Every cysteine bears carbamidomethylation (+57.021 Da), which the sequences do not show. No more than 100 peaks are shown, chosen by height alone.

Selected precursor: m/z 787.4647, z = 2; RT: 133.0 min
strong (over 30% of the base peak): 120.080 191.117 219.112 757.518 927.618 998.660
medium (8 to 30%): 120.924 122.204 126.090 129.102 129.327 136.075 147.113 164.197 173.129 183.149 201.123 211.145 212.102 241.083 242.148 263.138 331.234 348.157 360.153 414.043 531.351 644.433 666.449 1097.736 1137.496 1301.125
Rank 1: AFEEVAK(ac)IISLALK, highly likely, 90%
PTMs: acetylation on K7
Molecular formula: C74H124N16O21
Intensity explained: 68%
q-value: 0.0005
From protein: Serine hydroxymethyltransferase (glyA, P66803)
Location: 373-386
Species: Staphylococcus aureus
Measured neutral mass: 1572.915 Da
Matched peaks:
120.080 → imm(F)
126.090 → imm(K(ac)-17)
129.102 → y1-18
147.113 → y1
173.129 → IS-28 internal
191.117 → a2
201.123 → IS internal
219.112 → b2
242.148 → AK(ac) internal
331.234 → y3
348.157 → b3
531.351 → y5
644.433 → y6
757.518 → y7
927.618 → y8
998.660 → y9
1097.736 → y10

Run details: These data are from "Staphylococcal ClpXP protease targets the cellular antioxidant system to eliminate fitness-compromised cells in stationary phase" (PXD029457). The sample under study is from Staphylococcus aureus. The sample was digested using trypsin. For these measurements the instrument was Orbitrap Fusion Lumos.